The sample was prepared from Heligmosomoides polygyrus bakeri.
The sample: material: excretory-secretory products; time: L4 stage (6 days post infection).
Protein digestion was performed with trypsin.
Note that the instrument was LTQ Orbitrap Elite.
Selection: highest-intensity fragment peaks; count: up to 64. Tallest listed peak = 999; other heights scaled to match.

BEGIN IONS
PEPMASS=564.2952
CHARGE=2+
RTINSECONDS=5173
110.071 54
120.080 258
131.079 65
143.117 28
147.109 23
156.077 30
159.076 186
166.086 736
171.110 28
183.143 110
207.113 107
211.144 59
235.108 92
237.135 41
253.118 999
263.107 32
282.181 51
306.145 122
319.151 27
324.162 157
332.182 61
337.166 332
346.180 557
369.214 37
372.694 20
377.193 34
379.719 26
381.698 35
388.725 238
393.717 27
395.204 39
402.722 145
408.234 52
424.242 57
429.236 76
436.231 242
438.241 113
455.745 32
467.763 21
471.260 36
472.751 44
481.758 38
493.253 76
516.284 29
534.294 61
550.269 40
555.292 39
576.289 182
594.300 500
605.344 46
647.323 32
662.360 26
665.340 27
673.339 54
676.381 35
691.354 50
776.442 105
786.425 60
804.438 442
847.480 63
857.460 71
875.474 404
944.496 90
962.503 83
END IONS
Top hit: AQHVGTPIASF, very high
Chemical formula: C51H78N14O15
Calculated mass: 1126.5771 Da
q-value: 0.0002
Neutral mass: 1126.576 Da
Termini: one end was not made by the enzyme
Order taken from the database: A1-H3
Ions assigned:
110.071	imm. H
120.080	imm. F
159.076	internal GT
166.086	y1+
211.144	internal PI
235.108	y2-H2O+
237.135	internal HV
253.118	y2+
282.181	internal PIA
306.145	y3-H2O+
319.151	b3-H2O+
337.166	b3+
346.180	b7++
369.214	internal GTPI
393.717	b8-H2O++
395.204	internal HVGT
402.722	b8++
408.234	a4+
429.236	b9-H2O++
436.231	b4+
438.241	b9++
455.745	y9-H2O++
472.751	b10-H2O++
481.758	b10++
493.253	b5+
516.284	y5-H2O+
534.294	y5+
555.292	precursor-H2O++
576.289	b6-H2O+
594.300	b6+
673.339	b7-H2O+
691.354	b7+
776.442	a8+
786.425	b8-H2O+
804.438	b8+
847.480	a9+
857.460	b9-H2O+
875.474	b9+
944.496	b10-H2O+
962.503	b10+